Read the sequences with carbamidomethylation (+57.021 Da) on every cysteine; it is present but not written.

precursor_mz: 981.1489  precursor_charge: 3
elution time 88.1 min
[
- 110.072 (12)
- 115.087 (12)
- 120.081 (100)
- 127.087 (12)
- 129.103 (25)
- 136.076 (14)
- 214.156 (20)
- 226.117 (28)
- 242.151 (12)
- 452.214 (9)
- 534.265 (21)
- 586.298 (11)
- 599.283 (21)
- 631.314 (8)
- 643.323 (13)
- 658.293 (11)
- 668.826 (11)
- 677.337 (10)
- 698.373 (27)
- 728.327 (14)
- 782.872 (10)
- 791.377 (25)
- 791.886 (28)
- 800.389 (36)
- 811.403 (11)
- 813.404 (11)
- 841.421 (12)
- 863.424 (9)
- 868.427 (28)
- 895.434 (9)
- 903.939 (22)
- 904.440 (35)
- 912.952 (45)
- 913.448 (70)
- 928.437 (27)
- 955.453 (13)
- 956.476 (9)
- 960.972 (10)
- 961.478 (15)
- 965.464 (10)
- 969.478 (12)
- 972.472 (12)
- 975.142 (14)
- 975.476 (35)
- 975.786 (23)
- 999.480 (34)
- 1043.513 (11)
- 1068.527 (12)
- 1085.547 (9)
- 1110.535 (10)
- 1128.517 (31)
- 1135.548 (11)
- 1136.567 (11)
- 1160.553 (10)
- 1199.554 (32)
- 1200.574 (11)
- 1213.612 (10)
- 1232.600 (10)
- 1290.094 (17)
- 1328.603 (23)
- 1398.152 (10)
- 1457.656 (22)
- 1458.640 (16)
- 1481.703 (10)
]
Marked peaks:
y_5	599.283
y_6 +E	728.327
y_7 +L	841.421
y_8 +S	928.437
y_9 +A	999.480
y_10 +E	1128.517
y_11 +A	1199.554
y_12 +E	1328.603
y_13 +E	1457.656
b_2 +QI	242.151
b_8	972.472
b_9 +L	1085.547
b_10 +Q	1213.612
b_25 2+	1398.152
y_1-H2O	129.103
b_8-NH3	955.453
b_9-NH3	1068.527
b_9-H2O 2+	534.265
b_12-H2O 2+	677.337
b_15-NH3 2+	863.424
a_2	214.156
precursor-H2O 3+	975.142
precursor-NH3 3+	975.476
imm H	110.072
Rank 1: QIEQEKSELQASLEEAEASLEHEEGK 90%
Modified residues: none
Formula: C122H197N33O51
Error: +14.0 ppm
Share of listed intensity explained: 36%
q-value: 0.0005
Stretches of unproven order: Q1-I2, E3-E8, A11-L13, H22-G25

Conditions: The study covers Anolis carolinensis and Pogona vitticeps. Conditions of this sample: material: back skin. Protease used: trypsin. Fragmentation was carried out by HCD, with Orbitrap Exploris 480 as the instrument.